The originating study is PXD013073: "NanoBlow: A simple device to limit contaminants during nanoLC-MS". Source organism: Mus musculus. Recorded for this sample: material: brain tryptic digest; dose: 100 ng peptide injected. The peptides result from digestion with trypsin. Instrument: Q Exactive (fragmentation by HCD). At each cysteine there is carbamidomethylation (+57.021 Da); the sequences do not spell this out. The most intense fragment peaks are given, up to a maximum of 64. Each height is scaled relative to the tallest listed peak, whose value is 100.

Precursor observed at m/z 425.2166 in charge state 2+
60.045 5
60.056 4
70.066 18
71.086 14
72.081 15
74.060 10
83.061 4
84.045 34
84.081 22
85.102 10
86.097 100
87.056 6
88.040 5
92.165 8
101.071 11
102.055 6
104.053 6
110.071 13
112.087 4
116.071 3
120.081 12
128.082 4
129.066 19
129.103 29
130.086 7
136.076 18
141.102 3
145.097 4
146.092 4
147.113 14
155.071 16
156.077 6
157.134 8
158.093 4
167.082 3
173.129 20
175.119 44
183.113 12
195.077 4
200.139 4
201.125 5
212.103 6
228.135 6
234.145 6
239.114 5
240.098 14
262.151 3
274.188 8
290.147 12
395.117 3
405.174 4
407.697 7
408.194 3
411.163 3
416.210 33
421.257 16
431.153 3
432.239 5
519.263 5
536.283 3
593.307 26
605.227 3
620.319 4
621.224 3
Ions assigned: 175.119: y1 | 274.188: y2 | 421.257: y3 | 536.283: y4 | 593.307: y5 | 158.093: y1-NH3 | 239.114: b2-H2O | 240.098: b2-NH3 | 411.163: b4-H2O | 101.071: a1 | 416.210: parent-H2O^2+ | 72.081: immonium V | 84.045: immonium Q-NH3 | 88.040: immonium D | 112.087: immonium R-NH3 | 120.081: immonium F
Peptide: QQGDFVR 0.99
Modified residues: none
Formula: C36H56N12O12
Mass error: +5.4 ppm
Share of listed intensity explained: 33%
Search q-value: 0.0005
Measured neutral mass: 848.419 Da
Order not shown by the fragments: none